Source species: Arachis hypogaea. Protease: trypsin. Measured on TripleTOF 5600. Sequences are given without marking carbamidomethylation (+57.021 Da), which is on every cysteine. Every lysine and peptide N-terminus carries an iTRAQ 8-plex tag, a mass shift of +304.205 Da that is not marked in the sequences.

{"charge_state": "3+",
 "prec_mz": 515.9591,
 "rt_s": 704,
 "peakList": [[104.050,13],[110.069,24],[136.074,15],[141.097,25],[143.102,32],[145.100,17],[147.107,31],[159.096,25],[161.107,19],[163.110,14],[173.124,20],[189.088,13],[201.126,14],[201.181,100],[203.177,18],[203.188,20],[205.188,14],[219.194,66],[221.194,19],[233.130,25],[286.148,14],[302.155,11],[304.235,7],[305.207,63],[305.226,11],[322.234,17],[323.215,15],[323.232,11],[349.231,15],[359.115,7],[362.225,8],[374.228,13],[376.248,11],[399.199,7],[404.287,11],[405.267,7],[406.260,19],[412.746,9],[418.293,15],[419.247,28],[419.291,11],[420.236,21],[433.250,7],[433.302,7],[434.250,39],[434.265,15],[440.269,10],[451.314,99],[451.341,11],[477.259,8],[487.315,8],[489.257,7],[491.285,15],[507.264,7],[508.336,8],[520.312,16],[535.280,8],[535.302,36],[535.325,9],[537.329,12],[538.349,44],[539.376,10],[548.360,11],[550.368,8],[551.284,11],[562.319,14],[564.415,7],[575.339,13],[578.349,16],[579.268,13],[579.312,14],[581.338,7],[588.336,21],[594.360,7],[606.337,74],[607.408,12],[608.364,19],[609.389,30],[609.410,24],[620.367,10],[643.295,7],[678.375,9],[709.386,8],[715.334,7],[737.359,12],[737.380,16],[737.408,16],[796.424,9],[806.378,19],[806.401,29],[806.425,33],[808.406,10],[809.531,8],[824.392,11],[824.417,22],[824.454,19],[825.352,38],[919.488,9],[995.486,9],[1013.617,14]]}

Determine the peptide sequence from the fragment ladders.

Charge 3+ and m/z 515.9591 put the neutral mass of the precursor at 1544.855 Da.

We read the y series from the C-terminus, starting from water plus a proton (19.018):
y1 451.314: +432.296 = K(+304.21)
y2 538.349: +87.035 = S
y3 609.389: +71.040 = A
Interval from the last y ion to the full peptide (MH+): 936.47 = a stretch of undetermined residues

b ladder (N-terminus first), start = proton (1.007):
b1 434.250: +433.243 = E with the terminal +304.21
b2 535.302: +101.052 = T
b3 606.337: +71.035 = A
b4 737.380: +131.043 = M
b5 824.417: +87.037 = S

b 824.417 plus y 609.389 differs from the neutral mass plus two protons by 113.06 = L/I

ETAMSIASK, calculated mass 1544.869 Da, is the peptide that was matched. The mass differences alone cannot distinguish L from I.

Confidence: 99%
What each peak is: 406.260 [a1], 434.250 [b1], 451.314 [y1], 535.302 [b2], 538.349 [y2], 578.349 [a3], 588.336 [b3-H2O], 606.337 [b3], 609.389 [y3], 709.386 [a4], 737.380 [b4], 806.401 [b5-H2O], 824.417 [b5], 919.488 [b6-H2O]